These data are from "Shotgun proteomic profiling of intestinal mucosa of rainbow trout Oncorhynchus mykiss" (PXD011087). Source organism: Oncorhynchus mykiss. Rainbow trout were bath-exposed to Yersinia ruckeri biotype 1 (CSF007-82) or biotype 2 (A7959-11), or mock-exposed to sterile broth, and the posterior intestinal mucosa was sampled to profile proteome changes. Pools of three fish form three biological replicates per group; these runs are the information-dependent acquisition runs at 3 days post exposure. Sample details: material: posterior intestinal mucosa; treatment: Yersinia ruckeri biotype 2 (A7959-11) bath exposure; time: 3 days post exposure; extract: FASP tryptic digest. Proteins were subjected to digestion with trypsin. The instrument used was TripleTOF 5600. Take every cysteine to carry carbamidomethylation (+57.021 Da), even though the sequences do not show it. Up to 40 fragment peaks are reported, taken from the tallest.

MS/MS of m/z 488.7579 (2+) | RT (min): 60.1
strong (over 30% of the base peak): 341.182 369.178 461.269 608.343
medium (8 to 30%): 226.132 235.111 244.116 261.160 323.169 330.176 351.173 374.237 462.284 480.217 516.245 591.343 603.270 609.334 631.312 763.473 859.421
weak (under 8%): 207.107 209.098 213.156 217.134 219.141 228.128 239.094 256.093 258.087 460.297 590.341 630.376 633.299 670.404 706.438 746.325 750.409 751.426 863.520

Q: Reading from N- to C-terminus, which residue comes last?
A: K, that is, lysine.

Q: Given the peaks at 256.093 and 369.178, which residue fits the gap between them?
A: The gap equals 113.085 and corresponds to leucine or isoleucine (L/I), which has a residue mass of 113.084.

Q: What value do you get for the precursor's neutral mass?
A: From (m/z − 1.00728) × 2 we get 975.501 Da.

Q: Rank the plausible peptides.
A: [Gln->pyro-Glu]-QGSLFSLNK
Reliability: 0.99

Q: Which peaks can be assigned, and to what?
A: 256.093 is b3, 261.160 is y2, 341.182 is a4, 351.173 is b4-H2O, 369.178 is b4, 374.237 is y3, 461.269 is y4, 516.245 is b5, 590.341 is y5-H2O, 603.270 is b6, 608.343 is y5

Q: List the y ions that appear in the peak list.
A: y2, y3, y4 and y5.

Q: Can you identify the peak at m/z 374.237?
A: That peak, m/z 374.237, is y3: the last 3 residues (LNK), charge 1+.

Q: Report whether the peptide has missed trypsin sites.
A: No missed sites.